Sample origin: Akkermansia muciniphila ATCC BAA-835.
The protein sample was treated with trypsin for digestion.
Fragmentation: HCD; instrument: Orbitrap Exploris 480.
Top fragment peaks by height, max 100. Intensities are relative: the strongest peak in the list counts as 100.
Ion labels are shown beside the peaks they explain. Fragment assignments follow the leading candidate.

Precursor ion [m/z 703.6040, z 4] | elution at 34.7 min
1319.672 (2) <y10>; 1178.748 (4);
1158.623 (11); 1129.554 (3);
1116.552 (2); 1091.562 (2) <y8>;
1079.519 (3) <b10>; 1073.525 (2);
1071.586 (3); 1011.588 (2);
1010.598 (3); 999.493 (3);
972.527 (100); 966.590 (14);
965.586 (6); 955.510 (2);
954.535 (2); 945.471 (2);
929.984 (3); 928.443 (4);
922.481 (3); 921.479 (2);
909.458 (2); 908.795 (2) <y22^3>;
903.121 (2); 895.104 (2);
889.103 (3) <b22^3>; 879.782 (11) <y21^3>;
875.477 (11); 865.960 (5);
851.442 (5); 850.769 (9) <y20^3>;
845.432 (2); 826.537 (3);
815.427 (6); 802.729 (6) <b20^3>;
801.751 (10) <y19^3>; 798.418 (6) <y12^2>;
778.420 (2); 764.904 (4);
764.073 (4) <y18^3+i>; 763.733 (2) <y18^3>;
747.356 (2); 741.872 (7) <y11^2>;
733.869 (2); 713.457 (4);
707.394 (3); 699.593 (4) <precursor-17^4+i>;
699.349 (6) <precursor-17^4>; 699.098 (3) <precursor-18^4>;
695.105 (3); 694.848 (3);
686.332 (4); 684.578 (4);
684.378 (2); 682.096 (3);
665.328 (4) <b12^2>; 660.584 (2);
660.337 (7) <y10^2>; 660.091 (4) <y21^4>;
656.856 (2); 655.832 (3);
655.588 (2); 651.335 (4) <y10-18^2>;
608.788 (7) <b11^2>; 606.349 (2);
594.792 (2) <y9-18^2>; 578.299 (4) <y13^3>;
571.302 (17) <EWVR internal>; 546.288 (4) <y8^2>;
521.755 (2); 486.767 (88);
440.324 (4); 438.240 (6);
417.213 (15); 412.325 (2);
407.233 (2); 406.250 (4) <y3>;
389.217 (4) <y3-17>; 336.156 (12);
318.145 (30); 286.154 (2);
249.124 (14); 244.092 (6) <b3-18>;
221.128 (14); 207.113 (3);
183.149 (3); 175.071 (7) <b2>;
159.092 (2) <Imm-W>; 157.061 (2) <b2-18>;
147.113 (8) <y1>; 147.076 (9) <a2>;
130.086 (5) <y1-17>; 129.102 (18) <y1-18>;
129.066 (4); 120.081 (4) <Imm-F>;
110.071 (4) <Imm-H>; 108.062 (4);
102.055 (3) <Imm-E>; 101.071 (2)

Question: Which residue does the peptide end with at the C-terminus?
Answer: Lysine, symbol K.

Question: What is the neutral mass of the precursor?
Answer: 2810.387 Da, from (m/z − 1.00728) × 4.

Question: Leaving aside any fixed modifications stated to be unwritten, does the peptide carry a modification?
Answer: No, nothing to report.

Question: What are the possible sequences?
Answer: SSSFNTGRIEHLYLDEWVRDMKK
Confidence: high
Likely also present: TFSVPPGFQSALR (2+), giving b2 249.124, b3 336.156, y7 778.420, y8 875.477, y9 972.527, y11 1158.623